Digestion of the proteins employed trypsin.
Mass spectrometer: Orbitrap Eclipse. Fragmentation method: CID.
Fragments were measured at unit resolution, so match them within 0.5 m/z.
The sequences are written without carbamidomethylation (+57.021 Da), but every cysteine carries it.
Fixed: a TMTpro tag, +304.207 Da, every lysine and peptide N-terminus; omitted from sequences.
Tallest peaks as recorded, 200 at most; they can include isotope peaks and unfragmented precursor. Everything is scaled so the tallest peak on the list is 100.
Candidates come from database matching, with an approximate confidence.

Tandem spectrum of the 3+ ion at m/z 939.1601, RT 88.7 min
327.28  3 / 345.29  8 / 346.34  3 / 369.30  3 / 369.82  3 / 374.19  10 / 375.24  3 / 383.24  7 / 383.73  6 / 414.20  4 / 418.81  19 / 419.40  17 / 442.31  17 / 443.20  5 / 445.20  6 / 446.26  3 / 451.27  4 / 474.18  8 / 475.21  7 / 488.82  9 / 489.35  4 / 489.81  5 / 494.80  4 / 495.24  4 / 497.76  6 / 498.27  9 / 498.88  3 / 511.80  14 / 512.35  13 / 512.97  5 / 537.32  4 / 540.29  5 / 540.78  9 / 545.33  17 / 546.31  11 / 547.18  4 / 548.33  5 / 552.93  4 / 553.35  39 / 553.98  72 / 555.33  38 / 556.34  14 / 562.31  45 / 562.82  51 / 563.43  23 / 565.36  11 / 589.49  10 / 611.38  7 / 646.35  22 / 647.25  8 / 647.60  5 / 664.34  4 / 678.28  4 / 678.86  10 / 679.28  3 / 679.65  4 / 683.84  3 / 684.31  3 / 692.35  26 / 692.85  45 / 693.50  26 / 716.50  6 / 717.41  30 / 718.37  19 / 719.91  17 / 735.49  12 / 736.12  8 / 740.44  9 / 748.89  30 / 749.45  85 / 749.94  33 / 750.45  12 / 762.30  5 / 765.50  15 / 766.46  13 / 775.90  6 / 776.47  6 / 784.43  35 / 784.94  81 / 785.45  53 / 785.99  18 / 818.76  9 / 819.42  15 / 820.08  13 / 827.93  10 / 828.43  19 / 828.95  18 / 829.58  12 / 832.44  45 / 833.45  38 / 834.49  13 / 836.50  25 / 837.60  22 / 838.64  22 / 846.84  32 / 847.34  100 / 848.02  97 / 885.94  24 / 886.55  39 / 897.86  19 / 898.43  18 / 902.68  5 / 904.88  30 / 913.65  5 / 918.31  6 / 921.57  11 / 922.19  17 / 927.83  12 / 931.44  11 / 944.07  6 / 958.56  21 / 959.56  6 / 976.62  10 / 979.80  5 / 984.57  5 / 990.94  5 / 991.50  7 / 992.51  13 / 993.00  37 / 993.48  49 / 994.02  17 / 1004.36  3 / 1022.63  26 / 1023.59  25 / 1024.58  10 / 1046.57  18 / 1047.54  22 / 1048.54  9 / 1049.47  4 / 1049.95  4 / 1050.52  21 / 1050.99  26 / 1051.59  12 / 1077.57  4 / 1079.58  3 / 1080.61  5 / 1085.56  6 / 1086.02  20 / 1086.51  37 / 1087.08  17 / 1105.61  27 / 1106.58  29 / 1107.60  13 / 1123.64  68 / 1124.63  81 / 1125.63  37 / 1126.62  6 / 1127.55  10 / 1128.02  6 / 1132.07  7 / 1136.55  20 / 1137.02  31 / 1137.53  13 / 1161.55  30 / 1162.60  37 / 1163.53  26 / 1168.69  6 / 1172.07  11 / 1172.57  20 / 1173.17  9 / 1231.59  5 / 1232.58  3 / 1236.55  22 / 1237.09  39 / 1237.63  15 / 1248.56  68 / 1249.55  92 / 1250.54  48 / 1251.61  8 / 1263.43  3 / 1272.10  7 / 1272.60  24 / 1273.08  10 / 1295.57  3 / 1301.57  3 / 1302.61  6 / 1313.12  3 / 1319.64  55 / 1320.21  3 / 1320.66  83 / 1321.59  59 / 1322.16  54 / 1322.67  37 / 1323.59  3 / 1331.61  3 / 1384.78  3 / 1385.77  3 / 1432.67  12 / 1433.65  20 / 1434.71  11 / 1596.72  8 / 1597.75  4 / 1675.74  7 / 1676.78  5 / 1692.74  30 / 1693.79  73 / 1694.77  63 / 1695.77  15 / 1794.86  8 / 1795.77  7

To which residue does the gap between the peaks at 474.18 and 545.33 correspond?
Measured gap 71.15 versus residue mass 71.04: a match to alanine (A).

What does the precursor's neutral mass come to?
2814.458 Da; that is (m/z − 1.00728) times 3.

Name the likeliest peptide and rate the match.
- HLPIAWTPYLASDDVDATAEAVR: confident, 99%

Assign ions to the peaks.
345.29 y3, 474.18 y4, 545.33 y5, 646.35 y6, 717.41 y7, 832.44 y8, 931.44 y9, 1046.57 y10, 1161.55 y11, 1248.56 y12, 1319.64 y13, 1432.67 y14, 1692.74 y16, 847.34 y16^2, 897.86 y17^2, 442.31 b1, 555.33 b2, 765.50 b4, 836.50 b5, 418.81 b5^2, 1022.63 b6, 511.80 b6^2, 1123.64 b7, 562.31 b7^2, 692.35 b9^2, 784.94 b11^2, 828.43 b12^2, 993.00 b15^2, 1050.52 b16^2, 1086.02 b17^2, 1136.55 b18^2, 1172.07 b19^2, 537.32 b2-18, 1105.61 b7-18, 414.20 a1, 443.20 b1 isotope, 556.34 b2 isotope, 647.25 y6 isotope

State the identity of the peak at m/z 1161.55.
m/z 1161.55: y11, the last 11 residues (DDVDATAEAVR), charge 1+.